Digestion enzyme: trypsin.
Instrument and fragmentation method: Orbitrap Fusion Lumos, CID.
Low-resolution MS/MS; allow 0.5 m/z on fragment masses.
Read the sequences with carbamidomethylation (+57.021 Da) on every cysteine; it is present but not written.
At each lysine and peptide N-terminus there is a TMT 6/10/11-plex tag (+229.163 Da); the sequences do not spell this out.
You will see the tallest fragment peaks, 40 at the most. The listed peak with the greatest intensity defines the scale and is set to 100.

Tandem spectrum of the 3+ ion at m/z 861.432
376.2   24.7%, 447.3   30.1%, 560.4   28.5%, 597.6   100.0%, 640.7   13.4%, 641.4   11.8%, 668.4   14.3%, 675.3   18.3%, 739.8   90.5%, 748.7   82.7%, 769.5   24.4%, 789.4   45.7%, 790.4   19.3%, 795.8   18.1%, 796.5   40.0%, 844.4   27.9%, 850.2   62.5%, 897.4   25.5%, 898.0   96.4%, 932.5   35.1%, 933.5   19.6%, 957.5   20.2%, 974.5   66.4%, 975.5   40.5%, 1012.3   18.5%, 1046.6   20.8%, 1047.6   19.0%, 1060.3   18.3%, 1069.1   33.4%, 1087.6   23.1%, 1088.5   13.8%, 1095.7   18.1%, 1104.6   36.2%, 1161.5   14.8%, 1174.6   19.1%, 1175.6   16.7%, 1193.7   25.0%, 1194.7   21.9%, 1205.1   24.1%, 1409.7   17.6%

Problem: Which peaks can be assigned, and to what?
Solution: 376.2 is y_3+, 447.3 is y_4+, 560.4 is y_5+, 597.6 is b_9++ or b_4+, 668.4 is b_5+, 675.3 is y_6+, 748.7 is b_12++, 769.5 is b_6+, 789.4 is y_7+, 790.4 is y_7+ 13C, 897.4 is b_15++, 932.5 is b_7+, 933.5 is b_7+ 13C, 957.5 is y_9-NH3+, 974.5 is y_9+, 975.5 is y_9+ 13C, 1012.3 is b_17++, 1046.6 is b_8+, 1087.6 is y_10+, 1088.5 is y_10+ 13C, 1161.5 is b_20++, 1174.6 is y_11+, 1193.7 is b_9+, 1194.7 is b_9+ 13C

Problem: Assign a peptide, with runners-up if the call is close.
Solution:
* VGPNATYNFSQSLNANDLANSR (prob. 0.99)